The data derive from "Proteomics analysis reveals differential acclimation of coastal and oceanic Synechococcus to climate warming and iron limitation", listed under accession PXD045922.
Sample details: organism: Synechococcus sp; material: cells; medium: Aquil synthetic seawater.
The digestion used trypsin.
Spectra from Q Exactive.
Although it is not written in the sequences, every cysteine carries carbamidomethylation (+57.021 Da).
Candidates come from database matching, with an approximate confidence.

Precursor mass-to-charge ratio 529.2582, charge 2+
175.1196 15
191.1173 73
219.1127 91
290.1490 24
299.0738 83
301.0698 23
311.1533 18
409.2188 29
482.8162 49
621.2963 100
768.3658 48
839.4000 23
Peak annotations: 175.1196 is y1+ | 191.1173 is a2+ | 219.1127 is b2+ | 290.1490 is b3+ | 311.1533 is y5++ | 409.2188 is y3+ | 621.2963 is y5+ | 768.3658 is y6+ | 839.4000 is y7+
Match: AFAFPDSFR
How sure: 99%
Other possibilities: none
Elemental formula: C51H68N12O13
Calculated mass: 1056.5029 Da
Mass error: -1.0 ppm
Backbone bonds with an ion: 5 of 8
Order not fixed by the main ion series: A1-F2, P5-D6, S7-F8